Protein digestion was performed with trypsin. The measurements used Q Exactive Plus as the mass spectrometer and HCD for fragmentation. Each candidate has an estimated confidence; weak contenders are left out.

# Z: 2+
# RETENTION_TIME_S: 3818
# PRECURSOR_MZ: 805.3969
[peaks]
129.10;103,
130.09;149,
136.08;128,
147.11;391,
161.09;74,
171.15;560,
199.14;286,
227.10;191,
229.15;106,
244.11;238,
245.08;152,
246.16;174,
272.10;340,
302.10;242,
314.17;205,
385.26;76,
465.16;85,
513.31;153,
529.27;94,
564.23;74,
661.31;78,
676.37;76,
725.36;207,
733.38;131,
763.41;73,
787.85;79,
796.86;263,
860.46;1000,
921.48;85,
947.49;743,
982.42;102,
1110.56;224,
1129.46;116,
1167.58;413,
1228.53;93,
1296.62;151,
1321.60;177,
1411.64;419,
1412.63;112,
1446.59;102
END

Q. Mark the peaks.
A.
ion	m/z
imm Y	136.08
a2	171.15
b2	199.14
y2	229.15
internal DE	245.08
internal DEG	302.10
b3	314.17
y3	385.26
internal DEGY	465.16
y5	513.31
y6	676.37
y7	763.41
y8	860.46
y9	947.49
y10	1110.56
y11	1167.58
y12	1296.62
y13	1411.64

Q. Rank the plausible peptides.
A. VVDEGYSPSYGARPL (confidence 99%)

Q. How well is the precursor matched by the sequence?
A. From the calculated m/z, 805.3965, an error of +0.5 ppm follows.

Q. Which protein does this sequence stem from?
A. Clp R domain-containing protein (AXG93_2584s1030, A0A176VGI2), residues 1061 to 1075; it is shared, with other genes numbering 1.

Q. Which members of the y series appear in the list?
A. y2, y3, y5, y6, y7, y8, y9, y10, y11, y12 and y13.